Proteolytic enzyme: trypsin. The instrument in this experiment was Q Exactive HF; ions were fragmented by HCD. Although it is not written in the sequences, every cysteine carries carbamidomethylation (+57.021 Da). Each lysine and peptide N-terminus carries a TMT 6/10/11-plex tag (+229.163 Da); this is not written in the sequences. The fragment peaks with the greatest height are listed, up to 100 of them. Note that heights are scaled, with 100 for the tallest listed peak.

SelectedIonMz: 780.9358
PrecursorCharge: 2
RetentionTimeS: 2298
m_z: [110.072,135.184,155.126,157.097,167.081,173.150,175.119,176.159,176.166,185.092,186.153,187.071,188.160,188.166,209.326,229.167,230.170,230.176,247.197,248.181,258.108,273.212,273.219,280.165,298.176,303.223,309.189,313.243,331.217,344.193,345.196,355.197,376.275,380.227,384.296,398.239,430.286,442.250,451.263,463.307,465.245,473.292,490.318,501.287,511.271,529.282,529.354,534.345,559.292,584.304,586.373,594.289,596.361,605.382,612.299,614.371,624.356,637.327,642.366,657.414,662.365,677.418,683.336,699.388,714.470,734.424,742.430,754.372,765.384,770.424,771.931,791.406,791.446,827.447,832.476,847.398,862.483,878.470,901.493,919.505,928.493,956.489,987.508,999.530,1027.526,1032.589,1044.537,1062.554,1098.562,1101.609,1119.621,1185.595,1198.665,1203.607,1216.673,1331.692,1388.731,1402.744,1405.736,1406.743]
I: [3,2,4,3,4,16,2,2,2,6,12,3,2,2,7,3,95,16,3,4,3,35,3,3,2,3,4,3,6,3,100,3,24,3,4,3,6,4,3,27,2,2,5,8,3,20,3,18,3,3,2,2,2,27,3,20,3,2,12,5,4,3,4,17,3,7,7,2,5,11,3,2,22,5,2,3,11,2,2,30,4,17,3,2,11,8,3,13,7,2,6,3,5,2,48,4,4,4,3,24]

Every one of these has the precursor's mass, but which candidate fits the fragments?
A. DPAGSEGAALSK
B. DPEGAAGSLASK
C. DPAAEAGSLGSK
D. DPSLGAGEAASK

Choice D, DPSLGAGEAASK. b and y ions with a match: 8 for A, 10 for B, 8 for C and 22 for D.

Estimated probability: 0.99
Annotated peaks: [(157.097, "internal PS-CO"), (167.081, "internal PS-H2O"), (185.092, "internal PS"), (187.071, "internal GE"), (230.170, "tag ion"), (258.108, "internal AGE"), (280.165, "internal PSL-H2O"), (298.176, "internal PSL"), (345.196, "b1"), (355.197, "internal PSLG"), (376.275, "y1"), (442.250, "b2"), (463.307, "y2"), (501.287, "a3"), (511.271, "b3-H2O"), (529.282, "b3"), (534.345, "y3"), (605.382, "y4"), (614.371, "a4"), (624.356, "b4-H2O"), (642.366, "b4"), (699.388, "b5"), (734.424, "y5"), (742.430, "a6"), (770.424, "b6"), (771.931, "precursor-H2O^2"), (791.446, "y6"), (827.447, "b7"), (862.483, "y7"), (901.493, "y8-H2O"), (919.505, "y8"), (928.493, "a8"), (956.489, "b8"), (999.530, "a9"), (1027.526, "b9"), (1032.589, "y9"), (1098.562, "b10"), (1101.609, "y10-H2O"), (1119.621, "y10"), (1185.595, "b11"), (1198.665, "y11-H2O"), (1216.673, "y11")]